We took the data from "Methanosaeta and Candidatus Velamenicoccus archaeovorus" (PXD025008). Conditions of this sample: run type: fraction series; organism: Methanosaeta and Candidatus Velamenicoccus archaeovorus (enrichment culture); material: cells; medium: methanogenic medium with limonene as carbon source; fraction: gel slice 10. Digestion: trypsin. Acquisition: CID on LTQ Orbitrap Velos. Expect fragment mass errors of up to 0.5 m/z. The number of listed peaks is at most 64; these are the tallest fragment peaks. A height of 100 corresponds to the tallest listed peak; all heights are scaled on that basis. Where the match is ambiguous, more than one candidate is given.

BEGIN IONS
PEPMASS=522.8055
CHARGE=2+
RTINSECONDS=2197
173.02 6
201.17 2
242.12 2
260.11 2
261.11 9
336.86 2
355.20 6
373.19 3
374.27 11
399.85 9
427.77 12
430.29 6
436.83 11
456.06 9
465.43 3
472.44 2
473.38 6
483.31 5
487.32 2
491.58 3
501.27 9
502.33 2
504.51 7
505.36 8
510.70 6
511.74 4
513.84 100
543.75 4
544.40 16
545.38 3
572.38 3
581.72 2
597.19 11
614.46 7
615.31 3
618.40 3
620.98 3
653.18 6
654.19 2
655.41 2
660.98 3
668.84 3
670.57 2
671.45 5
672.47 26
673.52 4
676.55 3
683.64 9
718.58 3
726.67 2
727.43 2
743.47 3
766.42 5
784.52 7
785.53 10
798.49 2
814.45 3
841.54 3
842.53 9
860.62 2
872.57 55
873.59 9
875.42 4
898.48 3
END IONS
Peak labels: y3 = 261.11; y4 = 374.27; y5 = 473.38; y6 = 544.40; y7 = 672.47; y8 = 785.53; y9 = 872.57; y9(2+) = 436.83; b3 = 260.11; b4 = 373.19; b5 = 501.27; b6 = 572.38; b7 = 671.45; b8 = 784.52; b9 = 841.54; b10 = 898.48; y9-H2O(2+) = 427.77; b3-H2O = 242.12; b4-H2O = 355.20; b5-H2O = 483.31; b8-H2O = 766.42; precursor-H2O(2+) = 513.84; b5+i = 502.33; y6+i = 545.38; y7+i = 673.52; y9+i = 873.59
Putative peptide: TASLQAVIGGK (very high, 99%)
Modifications: none
Formula: C45H81N13O15
Precursor error: -1.0 ppm
Cleavages seen: 9 of 10
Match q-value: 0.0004